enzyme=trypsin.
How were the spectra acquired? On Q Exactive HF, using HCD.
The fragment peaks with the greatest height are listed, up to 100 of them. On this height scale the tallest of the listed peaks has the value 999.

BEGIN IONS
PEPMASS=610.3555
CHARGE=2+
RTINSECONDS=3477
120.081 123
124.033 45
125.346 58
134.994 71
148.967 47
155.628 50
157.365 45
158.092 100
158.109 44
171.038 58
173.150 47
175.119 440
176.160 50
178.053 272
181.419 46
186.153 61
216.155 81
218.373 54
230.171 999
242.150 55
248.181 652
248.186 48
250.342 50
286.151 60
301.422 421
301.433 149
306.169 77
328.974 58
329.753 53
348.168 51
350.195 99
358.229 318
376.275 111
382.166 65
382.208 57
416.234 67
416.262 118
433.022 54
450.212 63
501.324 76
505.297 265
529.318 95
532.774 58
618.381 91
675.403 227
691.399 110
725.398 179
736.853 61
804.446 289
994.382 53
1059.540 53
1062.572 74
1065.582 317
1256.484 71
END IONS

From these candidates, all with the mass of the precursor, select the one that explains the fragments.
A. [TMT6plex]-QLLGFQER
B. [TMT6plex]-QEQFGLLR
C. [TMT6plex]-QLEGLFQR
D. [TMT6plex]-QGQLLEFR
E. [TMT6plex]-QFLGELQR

[TMT6plex]-QFLGELQR, option E. A count of matched b and y ions gives 2 for A, 2 for B, 2 for C, 2 for D and 7 for E.

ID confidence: almost certain, 98%
Fragment annotation: immonium F (120.081), y1-NH3 (158.092), y1 (175.119), intact tag (230.171), y2-NH3 (286.151), b1 (358.229), y3 (416.262), b2 (505.297), b3 (618.381), b4 (675.403), b5 (804.446)